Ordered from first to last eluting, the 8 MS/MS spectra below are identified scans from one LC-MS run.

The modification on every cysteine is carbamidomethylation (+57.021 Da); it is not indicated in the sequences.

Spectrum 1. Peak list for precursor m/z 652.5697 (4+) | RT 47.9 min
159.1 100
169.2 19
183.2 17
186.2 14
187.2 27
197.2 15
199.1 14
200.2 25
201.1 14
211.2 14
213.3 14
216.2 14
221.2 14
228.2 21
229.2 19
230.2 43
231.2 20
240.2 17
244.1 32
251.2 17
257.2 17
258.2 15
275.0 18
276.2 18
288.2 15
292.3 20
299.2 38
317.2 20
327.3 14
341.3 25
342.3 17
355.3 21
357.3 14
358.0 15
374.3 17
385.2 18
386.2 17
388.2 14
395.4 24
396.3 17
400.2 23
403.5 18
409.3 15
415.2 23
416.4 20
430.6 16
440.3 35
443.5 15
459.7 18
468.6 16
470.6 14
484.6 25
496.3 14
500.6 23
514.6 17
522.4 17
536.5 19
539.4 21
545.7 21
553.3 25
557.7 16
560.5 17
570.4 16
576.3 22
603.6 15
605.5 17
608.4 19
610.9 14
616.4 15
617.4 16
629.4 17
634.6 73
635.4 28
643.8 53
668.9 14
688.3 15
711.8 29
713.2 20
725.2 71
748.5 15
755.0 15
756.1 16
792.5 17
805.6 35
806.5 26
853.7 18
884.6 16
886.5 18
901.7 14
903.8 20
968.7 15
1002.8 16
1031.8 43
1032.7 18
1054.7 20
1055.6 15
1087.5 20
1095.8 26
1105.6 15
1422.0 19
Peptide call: SAASVQGSLVM[Oxidation]HPINEYGSEEQKK via the M+2 peak (high, 85%); alternatively SAASVQGSLVM[Oxidation]HPIN[Deamidated]EYGSEEQKK via the M+1 peak (very low, 10%)
A deamidated peptide is hard to tell from a heavier isotope of the unmodified one.
Matched intensity: 21%
Bond coverage: 11 of 23
Ion assignments under the best match:
* 159.1 = b2
* 230.2 = b3
* 299.2 = b4-H2O
* 317.2 = b4
* 403.5 = y3 or y7++
* 688.3 = b8 or y18+++
* 711.8 = y12++
* 748.5 = y6
* 755.0 = b15++
* 805.6 = y7
* 853.7 = y14++
* 968.7 = y8
* 1031.8 = y18++
* 1095.8 = y19++
* 1422.0 = y12

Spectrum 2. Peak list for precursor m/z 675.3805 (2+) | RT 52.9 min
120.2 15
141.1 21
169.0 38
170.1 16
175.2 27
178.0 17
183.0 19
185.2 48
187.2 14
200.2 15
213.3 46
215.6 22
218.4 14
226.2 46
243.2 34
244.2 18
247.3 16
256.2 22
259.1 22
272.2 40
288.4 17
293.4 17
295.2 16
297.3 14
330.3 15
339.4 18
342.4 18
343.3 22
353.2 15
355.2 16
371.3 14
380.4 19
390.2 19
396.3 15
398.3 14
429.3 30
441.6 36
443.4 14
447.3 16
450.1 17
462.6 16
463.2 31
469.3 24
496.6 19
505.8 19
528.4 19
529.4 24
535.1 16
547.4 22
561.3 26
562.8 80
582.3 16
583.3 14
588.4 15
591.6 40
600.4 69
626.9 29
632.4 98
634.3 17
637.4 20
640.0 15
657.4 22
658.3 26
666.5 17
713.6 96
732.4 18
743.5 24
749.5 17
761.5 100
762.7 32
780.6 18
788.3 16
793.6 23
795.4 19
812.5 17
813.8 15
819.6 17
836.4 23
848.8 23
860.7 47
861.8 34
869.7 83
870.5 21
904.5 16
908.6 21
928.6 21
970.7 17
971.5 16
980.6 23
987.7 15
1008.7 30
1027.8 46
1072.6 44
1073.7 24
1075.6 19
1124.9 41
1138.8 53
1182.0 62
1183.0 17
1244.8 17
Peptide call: PAGPGTGVIAGTVPR (very high, 99%)
Matched intensity: 30%
Bond coverage: 12 of 14
Ion assignments:
* 169.0 = b2
* 175.2 = y1
* 226.2 = b3
* 272.2 = y2
* 371.3 = y3
* 380.4 = b5
* 463.2 = b6-H2O
* 529.4 = y5
* 591.6 = y13++
* 600.4 = y6
* 637.4 = b8
* 666.5 = precursor-H2O++
* 713.6 = y7
* 812.5 = y8
* 860.7 = b11-H2O
* 869.7 = y9
* 970.7 = y10
* 1027.8 = y11
* 1124.9 = y12
* 1182.0 = y13
* 1183.0 = y13 13C

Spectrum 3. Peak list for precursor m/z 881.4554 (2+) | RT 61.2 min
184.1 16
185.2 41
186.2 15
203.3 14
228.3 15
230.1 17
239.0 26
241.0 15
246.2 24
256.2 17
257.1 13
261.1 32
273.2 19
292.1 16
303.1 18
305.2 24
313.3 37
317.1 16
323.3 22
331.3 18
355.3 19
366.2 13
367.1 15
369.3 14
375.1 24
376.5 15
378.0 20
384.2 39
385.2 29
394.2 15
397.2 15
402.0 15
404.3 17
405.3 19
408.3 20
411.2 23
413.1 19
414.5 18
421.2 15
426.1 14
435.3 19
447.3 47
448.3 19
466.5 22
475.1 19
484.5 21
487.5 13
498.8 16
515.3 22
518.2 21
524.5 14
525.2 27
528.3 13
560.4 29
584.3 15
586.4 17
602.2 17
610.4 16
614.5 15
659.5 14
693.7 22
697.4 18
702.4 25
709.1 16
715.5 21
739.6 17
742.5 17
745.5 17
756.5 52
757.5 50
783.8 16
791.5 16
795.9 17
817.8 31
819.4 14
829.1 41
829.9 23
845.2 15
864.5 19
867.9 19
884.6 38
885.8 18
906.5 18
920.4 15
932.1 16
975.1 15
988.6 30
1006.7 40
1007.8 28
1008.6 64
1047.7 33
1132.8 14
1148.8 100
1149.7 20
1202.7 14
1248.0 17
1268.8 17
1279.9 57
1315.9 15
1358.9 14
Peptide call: IN[Deamidated]GTQVTYQPVIADNK (high, 90%)
Matched intensity: 28%
Bond coverage: 9 of 15
Ion assignments:
* 261.1 = y2
* 369.3 = b4-H2O
* 447.3 = y4
* 448.3 = y4 13C
* 487.5 = a5
* 515.3 = b5
* 524.5 = y9++
* 560.4 = y5
* 586.4 = a6
* 614.5 = b6
* 659.5 = y6
* 697.4 = b7-H2O
* 715.5 = b7
* 756.5 = y7
* 884.6 = y8
* 988.6 = b9-H2O
* 1006.7 = b9
* 1007.8 = b9 13C
* 1047.7 = y9
* 1148.8 = y10
* 1149.7 = y10 13C
* 1202.7 = b11

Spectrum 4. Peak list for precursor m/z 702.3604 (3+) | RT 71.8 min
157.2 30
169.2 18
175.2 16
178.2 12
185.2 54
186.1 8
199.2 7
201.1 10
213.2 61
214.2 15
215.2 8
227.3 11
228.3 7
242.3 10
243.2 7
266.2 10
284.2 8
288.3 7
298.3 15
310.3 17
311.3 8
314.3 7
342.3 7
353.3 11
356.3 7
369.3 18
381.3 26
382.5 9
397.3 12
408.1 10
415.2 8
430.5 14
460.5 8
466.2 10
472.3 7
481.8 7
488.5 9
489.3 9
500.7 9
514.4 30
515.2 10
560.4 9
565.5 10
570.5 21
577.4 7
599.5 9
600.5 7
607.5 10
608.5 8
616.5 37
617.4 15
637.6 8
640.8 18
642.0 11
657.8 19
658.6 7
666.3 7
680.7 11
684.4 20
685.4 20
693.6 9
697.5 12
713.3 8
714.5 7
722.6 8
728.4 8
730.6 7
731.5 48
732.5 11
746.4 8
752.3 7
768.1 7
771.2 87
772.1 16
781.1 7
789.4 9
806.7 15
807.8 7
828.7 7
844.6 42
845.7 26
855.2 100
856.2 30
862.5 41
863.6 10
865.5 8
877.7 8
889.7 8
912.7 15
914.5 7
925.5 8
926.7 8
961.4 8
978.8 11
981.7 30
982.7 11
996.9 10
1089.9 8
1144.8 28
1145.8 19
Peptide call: LAPDPAPEAVYHLN[Deamidated]GEAAIR (high, 90%)
Matched intensity: 48%
Bond coverage: 16 of 19
Ion assignments:
* 157.2 = y1-H2O or a2
* 175.2 = y1
* 185.2 = b2
* 288.3 = y2
* 342.3 = y3-NH3
* 369.3 = a4
* 397.3 = b4
* 430.5 = y4
* 472.3 = b10-H2O++
* 565.5 = b6
* 599.5 = y6-NH3
* 616.5 = y6
* 617.4 = y6 13C
* 722.6 = y13++
* 731.5 = y7
* 732.5 = y7 13C
* 771.2 = y14++
* 806.7 = y15++
* 844.6 = y8
* 845.7 = y8 13C
* 855.2 = y16++
* 862.5 = b9
* 863.6 = b9 13C
* 912.7 = y17++
* 981.7 = y9
* 982.7 = y9 13C
* 996.9 = y19++
* 1144.8 = y10
* 1145.8 = y10 13C

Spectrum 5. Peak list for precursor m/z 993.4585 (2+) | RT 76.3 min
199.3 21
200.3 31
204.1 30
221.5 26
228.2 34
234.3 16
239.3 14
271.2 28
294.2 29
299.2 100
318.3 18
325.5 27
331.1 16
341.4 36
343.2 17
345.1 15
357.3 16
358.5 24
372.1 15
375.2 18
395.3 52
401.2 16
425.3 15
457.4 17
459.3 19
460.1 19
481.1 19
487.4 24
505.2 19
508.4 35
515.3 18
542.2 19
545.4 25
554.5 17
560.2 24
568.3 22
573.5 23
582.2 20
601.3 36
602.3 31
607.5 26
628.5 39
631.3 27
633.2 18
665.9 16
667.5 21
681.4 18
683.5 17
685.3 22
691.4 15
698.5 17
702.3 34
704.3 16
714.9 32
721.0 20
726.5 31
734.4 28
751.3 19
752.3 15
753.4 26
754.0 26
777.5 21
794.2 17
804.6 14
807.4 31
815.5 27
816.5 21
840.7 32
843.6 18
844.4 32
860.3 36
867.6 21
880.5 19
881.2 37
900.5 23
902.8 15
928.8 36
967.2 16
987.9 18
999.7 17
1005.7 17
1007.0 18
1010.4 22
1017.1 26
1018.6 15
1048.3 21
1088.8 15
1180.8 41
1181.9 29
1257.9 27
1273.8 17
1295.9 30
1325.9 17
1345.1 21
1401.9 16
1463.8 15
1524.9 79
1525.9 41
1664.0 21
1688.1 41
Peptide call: NLAYNDDAN[Deamidated]GQDSVITFK (high, 85%); alternatively NLAYNDDANGQ[Deamidated]DSVITFK (very low, 5%); alternatively NLAYN[Deamidated]DDANGQDSVITFK (very low, 5%)
Too few site-determining ions to place the modification firmly.
Matched intensity: 26%
Bond coverage: 9 of 17
Ion assignments under the best match:
* 200.3 = a2
* 228.2 = b2
* 271.2 = a3
* 294.2 = y2
* 299.2 = b3
* 395.3 = y3
* 508.4 = y4
* 607.5 = y5
* 691.4 = b6
* 844.4 = y15++
* 1180.8 = y11
* 1181.9 = y11 13C
* 1295.9 = y12
* 1524.9 = y14
* 1525.9 = y14 13C
* 1688.1 = y15

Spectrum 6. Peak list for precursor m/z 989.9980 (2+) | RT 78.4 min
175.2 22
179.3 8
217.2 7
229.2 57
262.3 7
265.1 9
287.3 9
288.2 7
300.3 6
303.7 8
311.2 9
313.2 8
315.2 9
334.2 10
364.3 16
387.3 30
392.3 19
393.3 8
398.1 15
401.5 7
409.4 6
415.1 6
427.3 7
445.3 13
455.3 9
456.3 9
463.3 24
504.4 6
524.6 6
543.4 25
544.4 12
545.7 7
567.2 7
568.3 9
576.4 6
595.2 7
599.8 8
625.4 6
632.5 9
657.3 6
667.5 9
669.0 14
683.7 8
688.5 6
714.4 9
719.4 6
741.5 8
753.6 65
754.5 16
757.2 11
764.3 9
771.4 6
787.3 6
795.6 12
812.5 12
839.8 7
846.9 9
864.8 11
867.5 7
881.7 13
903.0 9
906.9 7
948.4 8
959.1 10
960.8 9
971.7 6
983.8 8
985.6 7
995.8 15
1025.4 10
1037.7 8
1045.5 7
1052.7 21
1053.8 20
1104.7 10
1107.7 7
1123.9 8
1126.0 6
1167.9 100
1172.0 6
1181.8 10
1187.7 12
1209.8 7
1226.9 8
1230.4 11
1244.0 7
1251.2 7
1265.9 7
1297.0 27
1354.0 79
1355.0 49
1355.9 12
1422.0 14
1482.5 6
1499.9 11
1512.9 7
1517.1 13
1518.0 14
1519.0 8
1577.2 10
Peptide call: VEYAYGEN[Deamidated]GNQPIGVVIR (high, 90%); alternatively VEYAYGENGN[Deamidated]QPIGVVIR (very low, 5%)
Too few site-determining ions to place the modification firmly.
Matched intensity: 44%
Bond coverage: 12 of 17
Ion assignments under the best match:
* 175.2 = y1
* 229.2 = b2
* 364.3 = a3
* 387.3 = y3
* 392.3 = b3
* 445.3 = b4-H2O
* 463.3 = b4
* 543.4 = y5
* 753.6 = y7
* 754.5 = y7 13C
* 812.5 = b7
* 881.7 = y8
* 995.8 = y9
* 1052.7 = y10
* 1167.9 = y11
* 1354.0 = y13
* 1355.0 = y13 13C

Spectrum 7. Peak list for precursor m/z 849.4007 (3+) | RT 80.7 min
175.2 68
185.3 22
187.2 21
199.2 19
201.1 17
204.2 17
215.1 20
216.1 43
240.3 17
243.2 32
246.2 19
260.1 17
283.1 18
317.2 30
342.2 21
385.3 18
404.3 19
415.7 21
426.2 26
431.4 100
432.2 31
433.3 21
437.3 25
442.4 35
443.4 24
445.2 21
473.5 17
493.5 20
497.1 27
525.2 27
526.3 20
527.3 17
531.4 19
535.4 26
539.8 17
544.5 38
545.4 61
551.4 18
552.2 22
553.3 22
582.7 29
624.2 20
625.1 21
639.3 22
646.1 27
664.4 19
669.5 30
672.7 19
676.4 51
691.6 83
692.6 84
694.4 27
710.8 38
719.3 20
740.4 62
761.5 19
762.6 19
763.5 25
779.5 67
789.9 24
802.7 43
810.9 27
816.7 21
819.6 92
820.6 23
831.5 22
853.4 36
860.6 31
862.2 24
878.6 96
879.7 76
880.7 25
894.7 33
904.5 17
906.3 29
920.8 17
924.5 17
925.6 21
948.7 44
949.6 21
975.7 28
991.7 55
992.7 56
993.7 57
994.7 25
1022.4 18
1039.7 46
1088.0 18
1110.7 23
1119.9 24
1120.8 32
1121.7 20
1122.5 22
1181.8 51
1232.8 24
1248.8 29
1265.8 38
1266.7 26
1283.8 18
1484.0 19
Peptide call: SQEAIDHLVSQGVAADALTSDM[Oxidation]DR via the M+1 peak (very high, 99%)
Matched intensity: 24%
Bond coverage: 15 of 23
Ion assignments:
* 175.2 = y1
* 199.2 = b2-NH3
* 216.1 = b2
* 437.3 = y3
* 535.4 = y4-NH3
* 552.2 = y4
* 639.3 = y5
* 669.5 = y13++
* 740.4 = y6
* 763.5 = b7-H2O
* 853.4 = y7
* 894.7 = b8
* 924.5 = y8
* 975.7 = b9-H2O
* 993.7 = b9
* 994.7 = b9 13C
* 1039.7 = y9
* 1110.7 = y10
* 1119.9 = b22-H2O++
* 1181.8 = y11
* 1265.8 = b12
* 1266.7 = b12 13C

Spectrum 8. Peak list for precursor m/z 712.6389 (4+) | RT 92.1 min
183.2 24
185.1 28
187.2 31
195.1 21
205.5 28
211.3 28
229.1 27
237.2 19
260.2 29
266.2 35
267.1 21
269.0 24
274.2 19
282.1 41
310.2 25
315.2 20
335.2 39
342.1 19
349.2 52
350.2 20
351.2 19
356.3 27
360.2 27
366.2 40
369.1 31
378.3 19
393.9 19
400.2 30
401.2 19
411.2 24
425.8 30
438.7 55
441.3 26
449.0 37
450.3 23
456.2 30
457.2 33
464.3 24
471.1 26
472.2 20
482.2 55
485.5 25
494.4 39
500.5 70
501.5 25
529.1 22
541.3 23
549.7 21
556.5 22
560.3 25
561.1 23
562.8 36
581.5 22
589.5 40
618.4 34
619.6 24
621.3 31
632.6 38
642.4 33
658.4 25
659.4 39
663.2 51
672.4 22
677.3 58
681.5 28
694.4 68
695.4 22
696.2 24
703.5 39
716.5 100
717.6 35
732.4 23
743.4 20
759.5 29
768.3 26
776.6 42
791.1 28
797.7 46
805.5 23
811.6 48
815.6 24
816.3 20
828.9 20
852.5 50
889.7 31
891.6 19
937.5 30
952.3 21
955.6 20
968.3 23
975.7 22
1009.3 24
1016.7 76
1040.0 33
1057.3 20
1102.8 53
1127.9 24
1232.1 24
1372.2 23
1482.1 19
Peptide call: EHVPPPGTPLVVAANHQSALDPFLIAR via the M+1 peak (very high, 99%)
Matched intensity: 15%
Bond coverage: 8 of 26
Ion assignments:
* 229.1 = y2-NH3
* 342.1 = y3-NH3
* 366.2 = b3
* 560.3 = b5
* 562.8 = b11++
* 716.5 = y6
* 717.6 = y6 13C
* 952.3 = b19++
* 968.3 = y18++
* 1016.7 = y19++
* 1057.3 = b21-H2O++
* 1102.8 = y10

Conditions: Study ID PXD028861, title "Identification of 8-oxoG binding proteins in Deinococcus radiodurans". Material from Deinococcus radiodurans R1 = ATCC 13939 = DSM 20539 was analysed. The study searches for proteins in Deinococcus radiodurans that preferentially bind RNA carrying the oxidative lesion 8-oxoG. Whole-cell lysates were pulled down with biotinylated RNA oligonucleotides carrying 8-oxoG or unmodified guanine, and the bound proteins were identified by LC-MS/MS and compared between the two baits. Sample details: strain: R1 (ATCC 13939); material: whole-cell lysate; genotype: wild type; treatment: 8-oxoG-modified RNA bait; medium: TGY; time: harvested at OD600 0.8; extract: RNA affinity pull-down eluate. The peptides result from digestion with trypsin. The method of fragmentation was HCD. Low-resolution MS/MS; allow 0.5 m/z on fragment masses.